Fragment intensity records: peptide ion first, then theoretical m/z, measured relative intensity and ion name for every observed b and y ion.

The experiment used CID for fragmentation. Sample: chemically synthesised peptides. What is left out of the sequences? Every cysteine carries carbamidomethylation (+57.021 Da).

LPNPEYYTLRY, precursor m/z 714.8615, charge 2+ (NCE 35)
211.144	3	b(2)
325.187	9	b(3)
338.182	7	y(2)
358.192	1	y(5)^2+
422.240	1	b(4)
451.266	6	y(3)
504.245	2	y(7)^2+
551.282	5	b(5)
552.314	46	y(4)
552.772	46	y(8)^2+
609.793	19	y(9)^2+
624.325	24	b(10)^2+
658.320	58	y(10)^2+
715.377	1	y(5)
877.409	2	b(7)
878.441	30	y(6)
978.457	1	b(8)
1007.483	8	y(7)
1091.541	1	b(9)
1104.536	100	y(8)
1218.579	25	y(9)
1247.642	1	b(10)
1315.632	2	y(10)

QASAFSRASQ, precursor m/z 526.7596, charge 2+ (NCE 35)
147.076	1	y(1)
200.103	10	b(2)
234.108	15	y(2)
287.135	5	b(3)
305.146	7	y(3)
348.177	7	y(6)^2+
358.172	5	b(4)
374.690	2	b(7)^2+
383.696	5	y(7)^2+
410.209	2	b(8)^2+
427.212	13	y(8)^2+
453.725	8	b(9)^2+
461.247	21	y(4)
462.730	3	y(9)^2+
505.241	9	b(5)
548.279	100	y(5)
592.273	3	b(6)
695.347	66	y(6)
748.374	5	b(7)
766.384	15	y(7)
819.411	11	b(8)
853.416	43	y(8)
906.443	25	b(9)
924.453	2	y(9)

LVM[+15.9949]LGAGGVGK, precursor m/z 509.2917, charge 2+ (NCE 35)
147.113	1	y(1)
204.134	8	y(2)
209.126	1	y(5)^2+
213.160	21	b(2)
244.645	1	y(6)^2+
273.156	1	y(7)^2+
303.203	2	y(3)
329.698	1	y(8)^2+
360.195	44	b(3)
360.224	44	y(4)
403.215	77	y(9)^2+
417.246	19	y(5)
452.750	17	y(10)^2+
473.279	22	b(4)
488.283	17	y(6)
530.301	8	b(5)
545.304	78	y(7)
601.338	11	b(6)
658.359	55	b(7)
658.388	55	y(8)
715.381	2	b(8)
805.424	100	y(9)
814.449	13	b(9)
871.471	3	b(10)
904.492	2	y(10)

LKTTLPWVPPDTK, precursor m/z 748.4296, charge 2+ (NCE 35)
242.186	4	b(2)
248.160	3	y(2)
327.713	1	b(6)^2+
343.234	2	b(3)
363.187	1	y(3)
421.724	2	y(7)^2+
444.282	6	b(4)
460.240	4	y(4)
470.250	3	y(8)^2+
470.287	3	b(8)^2+
526.792	3	y(9)^2+
557.293	72	y(5)
557.366	72	b(5)
567.340	2	b(10)^2+
577.316	4	y(10)^2+
624.853	2	b(11)^2+
654.419	3	b(6)
656.361	6	y(6)
675.377	6	b(12)^2+
691.888	18	y(12)^2+
840.498	3	b(7)
842.441	2	y(7)
939.493	100	y(8)
939.566	100	b(8)
1036.619	2	b(9)
1052.578	3	y(9)
1133.672	1	b(10)
1153.625	6	y(10)
1248.699	12	b(11)
1254.673	7	y(11)
1349.746	2	b(12)